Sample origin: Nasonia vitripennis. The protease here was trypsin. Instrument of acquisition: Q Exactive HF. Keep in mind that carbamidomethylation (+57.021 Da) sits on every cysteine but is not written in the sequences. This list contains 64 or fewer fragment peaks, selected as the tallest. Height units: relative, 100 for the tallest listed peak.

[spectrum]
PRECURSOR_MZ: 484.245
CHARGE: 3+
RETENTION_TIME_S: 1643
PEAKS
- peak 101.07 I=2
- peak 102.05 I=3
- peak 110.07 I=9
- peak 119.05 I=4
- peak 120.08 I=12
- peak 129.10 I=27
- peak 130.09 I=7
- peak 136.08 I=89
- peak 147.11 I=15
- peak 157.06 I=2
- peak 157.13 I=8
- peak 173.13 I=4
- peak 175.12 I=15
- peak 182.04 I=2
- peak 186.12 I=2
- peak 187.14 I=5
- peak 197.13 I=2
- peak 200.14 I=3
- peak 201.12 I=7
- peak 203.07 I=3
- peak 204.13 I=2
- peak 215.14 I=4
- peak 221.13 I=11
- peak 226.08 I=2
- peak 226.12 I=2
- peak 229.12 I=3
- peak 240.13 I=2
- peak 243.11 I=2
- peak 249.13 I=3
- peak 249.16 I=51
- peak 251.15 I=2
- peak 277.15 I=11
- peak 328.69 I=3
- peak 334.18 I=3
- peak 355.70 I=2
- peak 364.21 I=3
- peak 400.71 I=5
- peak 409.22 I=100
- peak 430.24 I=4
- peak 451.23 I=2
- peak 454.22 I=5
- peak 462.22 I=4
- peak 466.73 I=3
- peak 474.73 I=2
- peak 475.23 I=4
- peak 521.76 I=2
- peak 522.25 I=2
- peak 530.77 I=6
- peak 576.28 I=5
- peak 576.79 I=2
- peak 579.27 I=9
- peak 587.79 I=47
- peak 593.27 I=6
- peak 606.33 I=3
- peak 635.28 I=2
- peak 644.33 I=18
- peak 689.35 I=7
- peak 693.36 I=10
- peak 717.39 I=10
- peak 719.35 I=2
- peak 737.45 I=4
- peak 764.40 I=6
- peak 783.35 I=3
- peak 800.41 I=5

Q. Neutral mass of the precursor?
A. Neutral mass: 1449.713 Da; formula: (m/z − 1.00728) × 3.

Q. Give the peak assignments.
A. 101.07 = immonium Q, 120.08 = immonium F, 136.08 = immonium Y, 175.12 = y1, 226.12 = internal-PQ, 243.11 = internal-NQ, 249.16 = a2, 277.15 = b2, 400.71 = y6-NH3++, 409.22 = y6++, 466.73 = y7++, 521.76 = y8-H2O++, 522.25 = y8-NH3++, 530.77 = y8++, 579.27 = y9-NH3++, 587.79 = y9++, 644.33 = y10++, 800.41 = y6-NH3

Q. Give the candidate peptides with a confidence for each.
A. YLNQDPQFNRR
Estimated probability: 0.99

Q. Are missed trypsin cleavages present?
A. Missed cleavages: 1; C-terminal to R10.